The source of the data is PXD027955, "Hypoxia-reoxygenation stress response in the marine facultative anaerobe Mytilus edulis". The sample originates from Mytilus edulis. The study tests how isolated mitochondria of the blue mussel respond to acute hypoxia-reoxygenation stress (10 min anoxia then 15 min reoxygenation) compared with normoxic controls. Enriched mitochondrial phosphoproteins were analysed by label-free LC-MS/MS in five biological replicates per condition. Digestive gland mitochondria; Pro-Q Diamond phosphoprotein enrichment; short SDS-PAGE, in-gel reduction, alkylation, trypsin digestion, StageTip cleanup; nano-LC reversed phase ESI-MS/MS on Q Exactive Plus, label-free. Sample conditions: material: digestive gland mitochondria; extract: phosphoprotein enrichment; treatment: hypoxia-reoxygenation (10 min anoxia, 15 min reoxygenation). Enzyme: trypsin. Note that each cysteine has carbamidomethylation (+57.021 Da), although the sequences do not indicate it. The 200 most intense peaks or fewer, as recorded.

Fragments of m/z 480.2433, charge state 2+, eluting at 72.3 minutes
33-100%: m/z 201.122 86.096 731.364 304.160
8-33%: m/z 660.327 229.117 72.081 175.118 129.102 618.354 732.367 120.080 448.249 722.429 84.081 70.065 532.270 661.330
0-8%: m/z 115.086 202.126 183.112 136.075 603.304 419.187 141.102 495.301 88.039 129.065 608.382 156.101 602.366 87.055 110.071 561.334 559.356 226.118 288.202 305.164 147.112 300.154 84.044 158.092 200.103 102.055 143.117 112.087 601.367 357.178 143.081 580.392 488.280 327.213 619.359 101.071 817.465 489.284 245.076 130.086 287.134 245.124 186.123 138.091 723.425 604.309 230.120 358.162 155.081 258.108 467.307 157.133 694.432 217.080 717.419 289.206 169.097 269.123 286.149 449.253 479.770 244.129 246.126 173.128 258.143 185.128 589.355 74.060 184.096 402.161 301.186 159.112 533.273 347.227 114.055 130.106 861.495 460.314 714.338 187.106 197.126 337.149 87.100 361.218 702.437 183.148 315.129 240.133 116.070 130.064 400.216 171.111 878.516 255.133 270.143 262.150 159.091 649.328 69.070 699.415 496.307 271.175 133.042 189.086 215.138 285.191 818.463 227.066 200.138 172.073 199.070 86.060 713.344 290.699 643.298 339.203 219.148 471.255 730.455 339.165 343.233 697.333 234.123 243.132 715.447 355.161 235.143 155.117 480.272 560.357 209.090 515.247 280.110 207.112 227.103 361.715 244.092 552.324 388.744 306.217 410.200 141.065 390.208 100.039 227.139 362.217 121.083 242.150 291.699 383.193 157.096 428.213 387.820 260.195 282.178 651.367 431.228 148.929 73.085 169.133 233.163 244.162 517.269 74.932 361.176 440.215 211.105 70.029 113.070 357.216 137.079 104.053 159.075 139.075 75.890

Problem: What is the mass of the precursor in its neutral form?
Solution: A neutral mass of 958.472 Da follows from (m/z − 1.00728) × 2.

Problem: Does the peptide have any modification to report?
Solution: No modification to report.

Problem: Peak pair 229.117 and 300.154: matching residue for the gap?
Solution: They sit 71.037 apart, and that matches alanine (A) (residue mass 71.037).

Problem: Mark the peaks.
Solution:
175.118  y_1+ +R
304.160  y_2+ +E
419.187  y_3+ +D
532.270  y_4+ +L
603.304  y_5+ +A
660.327  y_6+ +G
731.364  y_7+ +A
229.117  b_2+ +DL
300.154  b_3+ +A
357.178  b_4+ +G
428.213  b_5+ +A
158.092  y_1-NH3+
286.149  y_2-H2O+
287.134  y_2-NH3+
402.161  y_3-NH3+
515.247  y_4-NH3+
643.298  y_6-NH3+
714.338  y_7-NH3+
211.105  b_2-H2O+
339.165  b_4-H2O+
410.200  b_5-H2O+
88.039  a_1+
201.122  a_2+
400.216  a_5+
101.071  internal AG-CO
129.065  internal AG
157.133  internal LA-CO
185.128  internal LA
200.103  internal AGA
217.080  internal DE-CO
227.066  internal DE-H2O
242.150  internal LAG
245.076  internal DE
358.162  internal LDE
84.044  imm. E-H2O
86.096  imm. L/I
102.055  imm. E
112.087  imm. R-NH3
87.100  imm. L/I 13C
202.126  a_2+ 13C
230.120  b_2+ 13C
305.164  y_2+ 13C
533.273  y_4+ 13C
604.309  y_5+ 13C
661.330  y_6+ 13C
732.367  y_7+ 13C

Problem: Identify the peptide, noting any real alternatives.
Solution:
#1 DLAGALDER (prob. 99%)

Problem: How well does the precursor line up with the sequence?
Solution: m/z (calc) = 480.2433; error = +0.1 ppm.

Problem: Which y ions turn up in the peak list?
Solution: y1, y2, y3, y4, y5, y6 and y7.

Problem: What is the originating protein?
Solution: ARL8 (MEDL_24368, A0A8S3RLN9), residues 133 to 141 (other genes whose proteins hold it: 2).

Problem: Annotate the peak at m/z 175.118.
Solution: m/z 175.118 is identified as y_1+, representing the last residue (R), charge 1+.